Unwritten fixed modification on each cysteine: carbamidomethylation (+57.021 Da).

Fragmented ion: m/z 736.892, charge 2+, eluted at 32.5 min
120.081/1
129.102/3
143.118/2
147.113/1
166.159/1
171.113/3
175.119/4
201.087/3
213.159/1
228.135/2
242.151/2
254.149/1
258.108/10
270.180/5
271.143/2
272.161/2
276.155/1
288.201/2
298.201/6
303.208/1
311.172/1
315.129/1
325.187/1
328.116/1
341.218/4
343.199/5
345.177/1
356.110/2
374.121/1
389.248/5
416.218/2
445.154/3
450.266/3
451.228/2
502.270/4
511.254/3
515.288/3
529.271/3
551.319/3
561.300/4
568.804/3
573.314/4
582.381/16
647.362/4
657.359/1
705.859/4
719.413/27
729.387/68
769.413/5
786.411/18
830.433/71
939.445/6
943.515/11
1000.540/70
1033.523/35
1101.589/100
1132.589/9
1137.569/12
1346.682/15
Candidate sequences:
1) GLAVVEAEAPM[+15.9949]TIR: 0.90
Modifications: oxidation on M11
Explained intensity: 7%
Bond coverage: 7 of 13
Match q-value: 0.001
Species: Chlamydomonas reinhardtii
Precursor neutral mass: 1471.769 Da
Fragment matches:
- 1132.589: y10
- 769.413: b8
- 389.248: y3
- 341.218: b4
- 175.119: y1
- 551.319: b6-H2O
- 171.113: b2
- 143.118: a2
- 242.151: b3
- 288.201: y2

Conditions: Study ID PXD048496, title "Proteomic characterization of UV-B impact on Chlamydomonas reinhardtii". Sample organism: Chlamydomonas reinhardtii. Experimental condition: material: cells, membrane-enriched pellet; treatment: control (UV-B blocked); time: 16 h; medium: High Salt Medium. For digestion, trypsin was used. Data were collected on Q Exactive HF.